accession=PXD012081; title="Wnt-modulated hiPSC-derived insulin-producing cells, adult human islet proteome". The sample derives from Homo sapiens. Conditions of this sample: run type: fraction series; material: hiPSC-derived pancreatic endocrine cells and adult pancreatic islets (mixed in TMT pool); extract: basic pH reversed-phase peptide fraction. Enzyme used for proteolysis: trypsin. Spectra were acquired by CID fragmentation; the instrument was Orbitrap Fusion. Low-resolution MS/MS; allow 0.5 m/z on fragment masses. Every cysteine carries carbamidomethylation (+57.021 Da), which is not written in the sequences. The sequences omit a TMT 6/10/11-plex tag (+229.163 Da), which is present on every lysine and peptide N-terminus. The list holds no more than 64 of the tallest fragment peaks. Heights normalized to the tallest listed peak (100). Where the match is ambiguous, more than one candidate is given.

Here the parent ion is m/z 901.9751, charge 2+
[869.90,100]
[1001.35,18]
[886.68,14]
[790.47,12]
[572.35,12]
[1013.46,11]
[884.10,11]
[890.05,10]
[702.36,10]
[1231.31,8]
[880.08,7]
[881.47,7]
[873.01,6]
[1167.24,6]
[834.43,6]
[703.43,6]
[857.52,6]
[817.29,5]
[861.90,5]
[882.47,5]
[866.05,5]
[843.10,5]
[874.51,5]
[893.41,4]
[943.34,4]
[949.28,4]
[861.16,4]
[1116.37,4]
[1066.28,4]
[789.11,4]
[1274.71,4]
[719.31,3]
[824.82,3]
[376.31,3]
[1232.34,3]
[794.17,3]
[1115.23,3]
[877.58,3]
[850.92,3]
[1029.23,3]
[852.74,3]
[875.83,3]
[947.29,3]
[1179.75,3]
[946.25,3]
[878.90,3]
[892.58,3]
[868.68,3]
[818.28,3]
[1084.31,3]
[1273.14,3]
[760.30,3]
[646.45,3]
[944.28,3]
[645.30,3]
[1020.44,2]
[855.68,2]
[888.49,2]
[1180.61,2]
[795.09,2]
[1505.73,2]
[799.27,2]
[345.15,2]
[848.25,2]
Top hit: NLDFAPGVNM(+15.99)QPVR [90%]
Mods: oxidation on M10
Elemental formula: C76[13C]4H128N21[15N]O23S
Theoretical neutral mass: 1801.9348 Da
Mass error: +0.5 ppm
Matched intensity: 15%
Backbone bonds with an ion: 5 of 13
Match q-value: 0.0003
Protein: FRAS1-related extracellular matrix protein 2 (FREM2, Q5SZK8)
Protein's organism: Homo sapiens
Neutral mass: 1801.936 Da
Order taken from the database: N1-D3, P6-V8, M10-R14
Ions assigned: 790.47 b5 | 572.35 b3 | 1013.46 y9 | 702.36 b4-NH3 | 703.43 b4-NH3 M+1 | 719.31 b4 | 760.30 y6 | 646.45 y5